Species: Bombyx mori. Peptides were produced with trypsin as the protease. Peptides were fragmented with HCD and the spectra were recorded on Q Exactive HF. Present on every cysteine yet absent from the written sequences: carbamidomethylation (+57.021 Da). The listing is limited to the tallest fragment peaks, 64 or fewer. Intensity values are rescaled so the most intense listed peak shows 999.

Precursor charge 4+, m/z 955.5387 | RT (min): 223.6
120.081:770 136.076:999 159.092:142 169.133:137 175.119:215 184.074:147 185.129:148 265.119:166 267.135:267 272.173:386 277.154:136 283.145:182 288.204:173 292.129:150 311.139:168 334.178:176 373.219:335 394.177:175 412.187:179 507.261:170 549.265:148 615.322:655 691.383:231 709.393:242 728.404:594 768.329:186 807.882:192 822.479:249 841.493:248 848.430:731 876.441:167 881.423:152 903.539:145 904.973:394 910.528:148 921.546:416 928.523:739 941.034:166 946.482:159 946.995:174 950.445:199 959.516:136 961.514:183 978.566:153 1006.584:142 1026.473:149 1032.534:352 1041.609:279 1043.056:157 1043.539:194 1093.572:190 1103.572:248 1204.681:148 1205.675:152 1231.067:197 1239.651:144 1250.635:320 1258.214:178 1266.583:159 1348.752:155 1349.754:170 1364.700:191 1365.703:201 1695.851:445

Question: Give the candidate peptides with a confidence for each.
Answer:
- FYTILALVGGTTVALLTYILPSFCYLSLINQTPR, 99%

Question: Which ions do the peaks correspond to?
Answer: 120.081 imm(F), 136.076 imm(Y), 175.119 y1, 185.129 internal-LA, 265.119 internal-YT, 272.173 y2, 277.154 internal-YI, 283.145 a2, 311.139 b2, 373.219 y3, 394.177 b3-H2O, 412.187 b3, 507.261 b4-H2O, 615.322 y5, 691.383 b6-H2O, 709.393 b6, 728.404 y6, 822.479 b7, 841.493 y7, 848.430 y14²⁺, 903.539 b8-H2O, 904.973 y15²⁺, 921.546 b8, 928.523 y8, 961.514 y16²⁺, 978.566 b9, 1041.609 y9, 1043.056 y17²⁺, 1093.572 y18²⁺, 1364.700 y11, 1365.703 y11+i, 1695.851 y14

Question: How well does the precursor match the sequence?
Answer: Against the calculated m/z of 955.5256, the error is +13.7 ppm.

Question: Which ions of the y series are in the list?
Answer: y1, y2, y3, y5, y6, y7, y8, y9, y11, y14, y15, y16, y17 and y18.